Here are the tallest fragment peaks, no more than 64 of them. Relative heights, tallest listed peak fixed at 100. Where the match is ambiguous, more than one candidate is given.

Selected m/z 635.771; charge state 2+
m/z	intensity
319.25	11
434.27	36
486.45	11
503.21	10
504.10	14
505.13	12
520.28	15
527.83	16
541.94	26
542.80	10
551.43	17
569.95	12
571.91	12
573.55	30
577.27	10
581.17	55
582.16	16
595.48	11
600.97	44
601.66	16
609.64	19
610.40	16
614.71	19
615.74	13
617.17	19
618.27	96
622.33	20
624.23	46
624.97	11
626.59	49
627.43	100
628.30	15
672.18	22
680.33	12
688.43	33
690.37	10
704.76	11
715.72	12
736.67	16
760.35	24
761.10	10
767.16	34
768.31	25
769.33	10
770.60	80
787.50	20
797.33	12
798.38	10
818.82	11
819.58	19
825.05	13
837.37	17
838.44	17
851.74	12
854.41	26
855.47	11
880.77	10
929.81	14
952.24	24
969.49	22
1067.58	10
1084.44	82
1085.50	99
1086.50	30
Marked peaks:
m/z 319.25: y3
m/z 434.27: y4
m/z 504.10: b5
m/z 581.17: y5
m/z 582.16: y5 iso1
m/z 626.59: precursor-H2O++
m/z 672.18: b6-H2O
m/z 690.37: b6
m/z 767.16: y6
m/z 837.37: b7
m/z 854.41: y7
m/z 855.47: y7 iso1
m/z 952.24: b8
m/z 969.49: y8
m/z 1084.44: y9
First choice: SVDDSWFDSGR, 99%
Elemental formula: C54H75N15O21; Backbone bonds with an ion: 7 of 10; Order not fixed by the main ion series: S1-V2, S9-R11

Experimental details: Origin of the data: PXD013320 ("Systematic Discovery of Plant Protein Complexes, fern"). The biological source of the sample is Ceratopteris richardii. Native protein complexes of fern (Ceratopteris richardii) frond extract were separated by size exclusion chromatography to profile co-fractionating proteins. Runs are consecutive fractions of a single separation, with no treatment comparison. The sample: run type: fraction series; material: frond extract; extract: native extract, size exclusion chromatography. The proteins had been digested by trypsin. Acquisition instrument: Orbitrap Fusion. MS2 resolution: low (0.5 m/z tolerance).